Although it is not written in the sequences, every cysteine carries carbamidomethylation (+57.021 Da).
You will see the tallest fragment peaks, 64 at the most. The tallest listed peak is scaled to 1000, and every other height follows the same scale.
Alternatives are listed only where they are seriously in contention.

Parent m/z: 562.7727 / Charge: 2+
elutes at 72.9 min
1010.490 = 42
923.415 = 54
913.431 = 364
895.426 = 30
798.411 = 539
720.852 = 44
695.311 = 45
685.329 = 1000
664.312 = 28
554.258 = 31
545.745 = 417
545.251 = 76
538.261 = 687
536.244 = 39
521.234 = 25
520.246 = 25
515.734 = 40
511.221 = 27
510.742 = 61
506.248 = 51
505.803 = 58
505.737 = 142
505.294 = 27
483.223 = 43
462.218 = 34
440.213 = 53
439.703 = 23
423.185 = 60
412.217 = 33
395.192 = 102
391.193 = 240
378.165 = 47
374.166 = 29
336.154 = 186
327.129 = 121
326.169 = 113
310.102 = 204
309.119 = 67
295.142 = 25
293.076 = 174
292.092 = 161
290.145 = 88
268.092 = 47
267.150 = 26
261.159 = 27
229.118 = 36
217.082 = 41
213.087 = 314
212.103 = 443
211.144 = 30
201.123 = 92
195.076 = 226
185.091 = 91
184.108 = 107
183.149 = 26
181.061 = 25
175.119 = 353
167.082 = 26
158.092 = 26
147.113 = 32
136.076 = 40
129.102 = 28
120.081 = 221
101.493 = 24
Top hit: NPDIFFTDR [99%]
Modified residues: none
Intensity explained: 73%
Bonds covered: 8 of 8
Observed mass: 1123.531 Da
Order taken from the database: none
Assigned peaks: 685.329 is y5, 538.261 is y4, 798.411 is y6, 212.103 is b2, 913.431 is y7, 175.119 is y1, 213.087 is int(PD), 391.193 is y3, 195.076 is b2-17, 120.081 is imm. F, 310.102 is b3-17, 327.129 is b3, 326.169 is int(PDI), 184.108 is a2, 201.123 is int(DI-28), 185.091 is int(PD-28), 290.145 is y2, 309.119 is b3-18, 423.185 is b4-17, 440.213 is b4, 1010.490 is y8, 217.082 is int(TD), 229.118 is int(DI), 412.217 is a4, 554.258 is precursor-17^2, 895.426 is y7-18, 374.166 is y3-17, 511.221 is int(FFTD), 261.159 is int(IF), 267.150 is int(FF-28), 158.092 is y1-17, 521.234 is y4-17, 520.246 is y4-18, 295.142 is int(FF)

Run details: The origin of the sample is Marchantia polymorpha. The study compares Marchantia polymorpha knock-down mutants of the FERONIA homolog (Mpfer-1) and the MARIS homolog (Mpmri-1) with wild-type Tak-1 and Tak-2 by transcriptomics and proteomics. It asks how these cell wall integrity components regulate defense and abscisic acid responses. Experimental condition: run type: fraction series; material: thallus with rhizoids; pooled conditions: Tak-1, Tak-2, Mpfer-1, Mpmri-1; extract: strong cation exchange fractionation; fraction: SCX fraction 7. Digestion of the proteins employed trypsin. MS/MS on Q Exactive Plus, fragmentation by HCD.